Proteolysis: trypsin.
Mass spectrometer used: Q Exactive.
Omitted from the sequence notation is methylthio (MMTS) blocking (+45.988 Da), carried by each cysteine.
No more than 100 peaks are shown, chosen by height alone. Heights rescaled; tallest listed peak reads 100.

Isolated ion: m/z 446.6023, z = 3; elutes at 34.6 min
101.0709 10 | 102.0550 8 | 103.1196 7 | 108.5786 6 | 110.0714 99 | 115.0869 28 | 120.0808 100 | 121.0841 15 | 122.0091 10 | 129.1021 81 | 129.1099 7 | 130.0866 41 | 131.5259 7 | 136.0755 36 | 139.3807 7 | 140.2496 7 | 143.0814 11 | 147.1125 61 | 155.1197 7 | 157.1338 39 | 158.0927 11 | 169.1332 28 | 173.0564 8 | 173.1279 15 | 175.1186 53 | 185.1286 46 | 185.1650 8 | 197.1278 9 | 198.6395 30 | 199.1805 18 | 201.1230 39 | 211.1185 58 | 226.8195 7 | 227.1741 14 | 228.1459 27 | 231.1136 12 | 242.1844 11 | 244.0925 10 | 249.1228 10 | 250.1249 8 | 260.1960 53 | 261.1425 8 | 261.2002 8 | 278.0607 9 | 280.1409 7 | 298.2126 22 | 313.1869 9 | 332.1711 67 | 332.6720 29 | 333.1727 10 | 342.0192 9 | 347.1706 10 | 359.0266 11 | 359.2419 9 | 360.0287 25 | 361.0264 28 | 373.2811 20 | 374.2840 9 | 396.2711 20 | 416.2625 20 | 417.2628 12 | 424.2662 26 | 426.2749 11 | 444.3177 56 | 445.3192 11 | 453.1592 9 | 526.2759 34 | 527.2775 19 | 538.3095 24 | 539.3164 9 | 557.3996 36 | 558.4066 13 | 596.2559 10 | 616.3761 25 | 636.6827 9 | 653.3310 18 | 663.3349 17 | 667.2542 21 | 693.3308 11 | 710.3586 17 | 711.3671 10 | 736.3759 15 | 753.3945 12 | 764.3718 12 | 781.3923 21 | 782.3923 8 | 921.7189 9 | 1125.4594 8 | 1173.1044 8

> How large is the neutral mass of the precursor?
1336.785 Da, found by subtracting 1.00728 from the m/z and multiplying the difference by 3.

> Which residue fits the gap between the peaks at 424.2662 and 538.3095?
Between the peaks lies a gap of 114.0433, matching asparagine (N), for which the residue mass is 114.0429.

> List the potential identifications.
ARPVNDGALAILK, probability 0.99

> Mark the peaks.
y1-H2O	129.1021
y1-NH3	130.0866
y1	147.1125
b2-NH3	211.1185
b2	228.1459
y2-H2O	242.1844
internal-DGA	244.0925
y2	260.1960
b5-NH3²⁺	261.1425
y2+i	261.2002
internal-LAI	298.2126
internal-GALA	313.1869
b7-NH3²⁺	347.1706
y3	373.2811
y3+i	374.2840
a4	396.2711
b4	424.2662
y4	444.3177
y4+i	445.3192
b5	538.3095
b5+i	539.3164
y5	557.3996
y5+i	558.4066
b6	653.3310
b7-NH3	693.3308
b7	710.3586
b7+i	711.3671
a8	753.3945
b8-NH3	764.3718
b8	781.3923
b8+i	782.3923